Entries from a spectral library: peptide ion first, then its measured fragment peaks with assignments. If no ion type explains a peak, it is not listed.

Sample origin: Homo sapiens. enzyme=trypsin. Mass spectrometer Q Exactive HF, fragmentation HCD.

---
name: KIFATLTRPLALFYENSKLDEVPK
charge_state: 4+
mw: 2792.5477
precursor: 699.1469
masses: [120.081,129.103,130.087,136.076,147.113,191.119,201.124,216.135,219.114,224.177,225.161,226.156,229.119,233.165,242.187,244.166,261.161,293.114,343.237,358.162,371.244,457.233,472.281,543.329,587.309,606.877,663.423,736.956,828.489,851.474,915.527,974.545,1029.563,1158.597,1321.678]
heights: [39,100,8,26,19,5,5,4,4,6,4,19,7,8,6,74,5,4,5,5,3,3,6,4,5,4,7,5,4,4,4,4,6,4,4]
ann: ["imm. F","y1-H2O","y1-NH3","imm. Y","y1","int. FA-CO","int. LD-CO","int. SK","int. FA","b2-H2O","b2-NH3","y2-H2O","int. LD","int. IF-CO","b2","y2","int. IF","int. YE","y3","int. LDE","b3-H2O","int. LDEV","y4","b5-H2O","y5","b11(2+)","b12(2+)","b13(2+)","y7","y22(3+)","y8","b17-H2O(2+)","y9","y10","y11"]
Estimated confidence: 0.99

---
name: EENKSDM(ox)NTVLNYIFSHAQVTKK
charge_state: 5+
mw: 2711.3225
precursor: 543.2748
masses: [120.081,129.103,130.087,136.076,147.113,200.104,209.105,225.099,228.135,230.151,231.098,241.082,250.119,275.208,278.114,354.156,355.123,372.167,376.256,391.199,406.244,424.194,443.207,449.760,475.327,514.290,523.296,524.207,533.212,573.742,579.836,586.362,603.384,661.369,674.421,685.278,718.391,811.481,832.318,898.515,1045.583,1047.406]
heights: [30,59,16,100,23,7,9,14,17,18,7,12,20,12,12,9,7,13,14,14,42,7,8,30,8,11,87,39,16,7,28,7,12,14,40,19,9,18,9,24,20,9]
ann: ["imm. F","y1-H2O","y1-NH3","imm. Y","y1","int. AQ","int. HA","int. SH","int. LN","int. TK","a2","b2-H2O","int. NY-CO","y2","int. NY","int. FSH-H2O","b3-H2O","int. FSH","y3","int. LNY","y7(2+)","int. SHAQ","int. FSHA","y8(2+)","y4","y9-H2O(2+)","y9(2+)","b9-H2O(2+)","b9(2+)","b10-H2O(2+)","y10(2+)","y5-NH3","y5","y11(2+)","y6","b6-H2O","y12(2+)","y7","b7-H2O","y8","y9","b9-H2O"]
Estimated confidence: 0.99